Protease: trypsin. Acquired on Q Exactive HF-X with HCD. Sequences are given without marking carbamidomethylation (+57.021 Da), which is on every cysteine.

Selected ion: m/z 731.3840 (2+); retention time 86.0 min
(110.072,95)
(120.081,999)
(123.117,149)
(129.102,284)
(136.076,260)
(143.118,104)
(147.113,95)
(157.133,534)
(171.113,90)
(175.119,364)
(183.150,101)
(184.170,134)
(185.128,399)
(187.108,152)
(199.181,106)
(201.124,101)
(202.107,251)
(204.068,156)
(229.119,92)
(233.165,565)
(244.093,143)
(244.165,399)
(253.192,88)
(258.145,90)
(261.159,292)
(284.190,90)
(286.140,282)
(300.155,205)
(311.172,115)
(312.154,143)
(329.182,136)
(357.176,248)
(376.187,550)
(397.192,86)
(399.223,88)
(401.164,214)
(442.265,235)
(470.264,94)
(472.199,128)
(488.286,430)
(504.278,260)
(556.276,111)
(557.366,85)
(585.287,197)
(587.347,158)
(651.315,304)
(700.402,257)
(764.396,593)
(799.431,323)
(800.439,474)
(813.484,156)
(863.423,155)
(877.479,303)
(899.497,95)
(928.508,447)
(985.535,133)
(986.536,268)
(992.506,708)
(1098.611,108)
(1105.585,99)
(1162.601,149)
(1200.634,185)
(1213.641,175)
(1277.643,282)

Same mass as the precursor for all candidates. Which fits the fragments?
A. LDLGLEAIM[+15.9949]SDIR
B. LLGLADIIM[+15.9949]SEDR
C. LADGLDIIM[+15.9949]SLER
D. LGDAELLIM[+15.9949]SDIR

Candidate C: LADGLDIIM[+15.9949]SLER. Matched b and y ions per candidate: 3 for A, 1 for B, 14 for C and 5 for D.

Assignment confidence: 0.99
Marked peaks: 157.133 = a2, 175.119 = y1, 185.128 = b2, 244.093 = int. ADG, 286.140 = int. DGL, 300.155 = b3, 329.182 = a4, 357.176 = b4, 399.223 = int. GLDI, 401.164 = int. DGLD, 442.265 = a5, 470.264 = b5, 504.278 = y4, 585.287 = b6, 651.315 = y5, 700.402 = y6-CH4SO, 764.396 = y6, 813.484 = y7-CH4SO, 877.479 = y7, 928.508 = y8-CH4SO, 992.506 = y8, 1098.611 = y10-CH4SO, 1105.585 = y9, 1162.601 = y10, 1213.641 = y11-CH4SO, 1277.643 = y11
Further peaks fit a co-eluting peptide: FLDVSVPDVPFPK (2+), giving 147.113 = y1, 244.165 = y2, 261.159 = b2, 376.187 = b3, 488.286 = y4, 799.431 = y7, 985.535 = y9